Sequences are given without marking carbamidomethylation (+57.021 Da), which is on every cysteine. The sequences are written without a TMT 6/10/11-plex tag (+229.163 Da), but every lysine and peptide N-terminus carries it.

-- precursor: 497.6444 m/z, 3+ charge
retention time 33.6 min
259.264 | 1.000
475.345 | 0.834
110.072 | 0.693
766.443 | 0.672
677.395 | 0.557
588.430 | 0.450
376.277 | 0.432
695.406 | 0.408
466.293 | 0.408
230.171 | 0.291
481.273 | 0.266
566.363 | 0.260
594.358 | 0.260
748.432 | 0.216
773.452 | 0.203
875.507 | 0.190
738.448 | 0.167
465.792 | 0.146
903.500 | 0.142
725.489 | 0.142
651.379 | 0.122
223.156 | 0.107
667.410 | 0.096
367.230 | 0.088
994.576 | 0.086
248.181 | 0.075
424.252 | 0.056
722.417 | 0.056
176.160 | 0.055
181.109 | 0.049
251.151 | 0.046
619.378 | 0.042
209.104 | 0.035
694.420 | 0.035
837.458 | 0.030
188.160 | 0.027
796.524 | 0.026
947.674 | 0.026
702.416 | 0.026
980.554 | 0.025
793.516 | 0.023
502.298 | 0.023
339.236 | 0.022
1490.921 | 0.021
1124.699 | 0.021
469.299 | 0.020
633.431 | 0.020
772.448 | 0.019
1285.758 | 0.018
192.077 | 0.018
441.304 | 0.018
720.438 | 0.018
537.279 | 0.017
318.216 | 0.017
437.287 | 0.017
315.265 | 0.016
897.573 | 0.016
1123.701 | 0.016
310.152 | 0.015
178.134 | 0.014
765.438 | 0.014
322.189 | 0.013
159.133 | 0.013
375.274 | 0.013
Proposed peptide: HGGLTAHIVK [99%]
Theoretical neutral mass: 1489.9135 Da
Precursor error: -1.4 ppm
Share of listed intensity explained: 71%
From protein: Probable inactive metalloprotease YmfF (ymfF, O31764)
Residues: 11-20
Species: Bacillus subtilis
Precursor neutral mass: 1489.911 Da
Order taken from the database: none
Marked peaks:
376.277,y1 +K
475.345,y2 +V
588.430,y3 +I
725.489,y4 +H
796.524,y5 +A
897.573,y6 +T
1124.699,y9 +GGL
367.230,b1 +H
424.252,b2 +G
481.273,b3 +G
594.358,b4 +L
695.406,b5 +T
766.443,b6 +A
903.500,b7 +H
677.395,b5-H2O
748.432,b6-H2O
339.236,a1
566.363,a4
667.410,a5
738.448,a6
875.507,a7
1490.921,precursor
181.109,AH-CO internal
209.104,AH internal
223.156,HI-CO internal
251.151,HI internal
310.152,TAH internal
322.189,AHI internal
110.072,immonium H
230.171,intact tag

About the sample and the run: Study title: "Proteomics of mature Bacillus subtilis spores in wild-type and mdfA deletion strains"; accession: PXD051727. The sample was prepared from Bacillus subtilis PY79. Sample details: strain: PY79; material: mature spores; extract: high pH reversed-phase peptide fraction; fraction: 6. The digestion used trypsin. Instrument for these spectra: Orbitrap Fusion.